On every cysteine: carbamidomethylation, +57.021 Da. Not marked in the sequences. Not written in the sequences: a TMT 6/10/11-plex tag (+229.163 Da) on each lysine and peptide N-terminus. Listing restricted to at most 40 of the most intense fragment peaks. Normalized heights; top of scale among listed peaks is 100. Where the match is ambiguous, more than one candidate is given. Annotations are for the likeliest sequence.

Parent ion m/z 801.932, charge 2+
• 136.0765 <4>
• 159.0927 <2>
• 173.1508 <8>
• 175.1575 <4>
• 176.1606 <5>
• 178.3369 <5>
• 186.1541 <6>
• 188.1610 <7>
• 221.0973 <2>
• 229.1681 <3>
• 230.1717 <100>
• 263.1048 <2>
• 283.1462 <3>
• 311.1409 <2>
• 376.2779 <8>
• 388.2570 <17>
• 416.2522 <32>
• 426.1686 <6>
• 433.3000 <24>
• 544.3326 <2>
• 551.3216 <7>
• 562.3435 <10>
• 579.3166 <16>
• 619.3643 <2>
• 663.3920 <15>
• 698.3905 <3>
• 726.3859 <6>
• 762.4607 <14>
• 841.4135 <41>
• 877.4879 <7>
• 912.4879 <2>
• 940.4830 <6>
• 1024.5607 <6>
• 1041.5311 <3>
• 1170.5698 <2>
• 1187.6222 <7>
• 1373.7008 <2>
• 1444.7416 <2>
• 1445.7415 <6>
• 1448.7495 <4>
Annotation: 136.0765 = imm. Y; 159.0927 = imm. W; 230.1717 = intact tag; 263.1048 = internal FD; 283.1462 = internal YF-CO; 311.1409 = internal YF; 376.2779 = y1; 388.2570 = a1; 416.2522 = b1; 426.1686 = internal YFD; 433.3000 = y2; 544.3326 = y3-H2O; 551.3216 = a2; 562.3435 = y3; 579.3166 = b2; 663.3920 = y4; 698.3905 = a3; 726.3859 = b3; 762.4607 = y5; 841.4135 = b4; 877.4879 = y6; 912.4879 = a5; 940.4830 = b5; 1024.5607 = y7; 1041.5311 = b6; 1170.5698 = b7; 1187.6222 = y8
Candidates:
* WYFDVTEGK: 99%
Theoretical neutral mass: 1601.8495 Da | Share of listed intensity explained: 86% | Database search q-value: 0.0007

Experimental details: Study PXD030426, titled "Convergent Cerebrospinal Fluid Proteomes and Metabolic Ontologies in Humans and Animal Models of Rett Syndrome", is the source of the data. Organisms in this study: Homo sapiens and Rattus norvegicus. The digestion used trypsin. Which instrument and fragmentation? Orbitrap Fusion Lumos and HCD.